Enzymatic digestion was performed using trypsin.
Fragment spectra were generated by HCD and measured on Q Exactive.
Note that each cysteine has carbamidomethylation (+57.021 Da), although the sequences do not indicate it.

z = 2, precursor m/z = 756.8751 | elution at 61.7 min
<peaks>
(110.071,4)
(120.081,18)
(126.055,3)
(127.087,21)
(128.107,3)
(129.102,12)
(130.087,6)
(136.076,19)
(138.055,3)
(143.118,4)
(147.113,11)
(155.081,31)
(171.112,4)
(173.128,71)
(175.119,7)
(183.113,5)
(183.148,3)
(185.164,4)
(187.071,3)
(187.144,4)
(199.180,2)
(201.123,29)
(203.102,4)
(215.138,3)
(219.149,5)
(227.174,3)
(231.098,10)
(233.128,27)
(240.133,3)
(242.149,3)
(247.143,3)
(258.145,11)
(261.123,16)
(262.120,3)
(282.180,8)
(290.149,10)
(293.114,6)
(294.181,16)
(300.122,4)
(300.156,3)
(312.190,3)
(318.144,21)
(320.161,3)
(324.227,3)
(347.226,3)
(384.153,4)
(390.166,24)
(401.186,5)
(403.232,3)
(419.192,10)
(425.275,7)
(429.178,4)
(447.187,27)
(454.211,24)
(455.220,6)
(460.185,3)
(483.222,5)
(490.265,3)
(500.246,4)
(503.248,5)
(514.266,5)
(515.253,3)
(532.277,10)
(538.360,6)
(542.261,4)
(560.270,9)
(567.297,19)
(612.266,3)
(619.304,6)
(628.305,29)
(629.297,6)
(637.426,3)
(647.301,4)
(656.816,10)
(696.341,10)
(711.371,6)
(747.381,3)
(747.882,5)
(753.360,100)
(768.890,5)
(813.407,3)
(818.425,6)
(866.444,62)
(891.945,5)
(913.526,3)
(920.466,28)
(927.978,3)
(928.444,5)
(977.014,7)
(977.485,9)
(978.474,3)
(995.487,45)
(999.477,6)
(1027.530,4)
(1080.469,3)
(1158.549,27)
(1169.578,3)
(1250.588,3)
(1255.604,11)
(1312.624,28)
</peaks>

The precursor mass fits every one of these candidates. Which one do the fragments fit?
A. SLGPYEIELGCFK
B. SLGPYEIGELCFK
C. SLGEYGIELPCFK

Option B: SLGPYEIGELCFK. Compare the matched b and y ions: 14 for A, 16 for B and 9 for C.

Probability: 99%
Ion assignments:
* 147.113 = y_1
* 294.181 = y_2
* 454.211 = y_3
* 567.297 = y_4
* 696.341 = y_5
* 753.360 = y_6
* 866.444 = y_7
* 995.487 = y_8
* 1158.549 = y_9
* 1255.604 = y_10
* 628.305 = y_10^2+
* 1312.624 = y_11
* 656.816 = y_11^2+
* 201.123 = b_2
* 258.145 = b_3
* 647.301 = b_6
* 129.102 = y_1-18
* 130.087 = y_1-17
* 977.485 = y_8-18
* 619.304 = y_10-18^2+
* 183.113 = b_2-18
* 240.133 = b_3-18
* 500.246 = b_5-18
* 629.297 = b_6-18
* 928.444 = b_9-18
* 173.128 = a_2
* 127.087 = int GP-28
* 143.118 = int LG-28
* 155.081 = int GP
* 171.112 = int LG
* 187.071 = int GE
* 233.128 = int PY-28
* 261.123 = int PY
* 293.114 = int YE
* 300.156 = int EIG
* 318.144 = int GPY
* 390.166 = int PYE
* 447.187 = int GPYE
* 460.185 = int GELC
* 503.248 = int PYEI
* 560.270 = int PYEIG
* 120.081 = F immonium
* 136.076 = Y immonium